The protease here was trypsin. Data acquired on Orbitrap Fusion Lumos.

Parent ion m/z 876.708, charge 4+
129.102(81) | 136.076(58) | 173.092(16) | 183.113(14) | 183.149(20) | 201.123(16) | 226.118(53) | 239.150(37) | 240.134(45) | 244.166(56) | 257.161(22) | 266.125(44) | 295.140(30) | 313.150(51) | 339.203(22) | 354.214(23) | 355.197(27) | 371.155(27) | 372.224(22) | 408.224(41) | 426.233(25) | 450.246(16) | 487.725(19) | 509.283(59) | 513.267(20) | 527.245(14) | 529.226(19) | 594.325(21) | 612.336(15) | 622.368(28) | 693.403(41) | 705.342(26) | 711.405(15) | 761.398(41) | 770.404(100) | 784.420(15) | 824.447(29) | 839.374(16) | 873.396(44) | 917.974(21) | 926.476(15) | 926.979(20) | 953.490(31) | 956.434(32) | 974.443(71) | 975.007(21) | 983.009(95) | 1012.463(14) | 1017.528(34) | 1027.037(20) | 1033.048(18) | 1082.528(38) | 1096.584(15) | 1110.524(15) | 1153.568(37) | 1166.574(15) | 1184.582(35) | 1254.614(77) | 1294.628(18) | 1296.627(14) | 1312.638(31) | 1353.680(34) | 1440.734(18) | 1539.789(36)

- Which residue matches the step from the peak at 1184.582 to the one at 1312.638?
  The gap is 128.056, which matches glutamine (Q), residue mass 128.059.

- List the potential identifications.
  (-17.03)-QSATGTKTDTPIQKVPQSISVVTAEEMALHQPK [0.99]

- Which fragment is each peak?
  b15(2+)	770.404
b19(2+)	983.009
y1-18	129.102
y11	1254.614
b10	974.443
y4	509.283
y2	244.166
internal PQ	226.118
internal PQS	313.150
b9	873.396
internal HQ	266.125
b15-18(2+)	761.398
y6	693.403
y9	1082.528
y10	1153.568
b15	1539.789
b12	1184.582
b20-18(2+)	1017.528
y12	1353.680
b10-18	956.434
b13	1312.638
y8	953.490
internal PQS-18	295.140
y7	824.447
y5	622.368
b4	371.155
y3-17	355.197
internal PQSI	426.233
y3-18	354.214
y3	372.224
internal PIQ	339.203
internal QK	257.161
internal PQSIS	513.267
b18(2+) 13C	926.979
b6	529.226
b10(2+)	487.725
b13-18	1294.628
b14	1440.734
internal AT	173.092
internal SI	201.123
internal ALHQ	450.246
internal PQSISV	612.336
b23(3+)	784.420
b18(2+)	926.476
y20(2+)	1096.584
b12-18	1166.574
b11-18(2+)	527.245
internal SI-18	183.113

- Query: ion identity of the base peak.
  The annotation at m/z 770.404 is b15(2+), which stands for the first 15 residues (QSATGTKTDTPIQKV), charge 2+.

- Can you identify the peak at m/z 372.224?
  The m/z 372.224 peak is y3, meaning the last 3 residues (QPK), charge 1+.

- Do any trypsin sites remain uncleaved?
  2 (after K7 and K14).

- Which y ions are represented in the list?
  y2, y3, y4, y5, y6, y7, y8, y9, y10, y11, y12 and y20.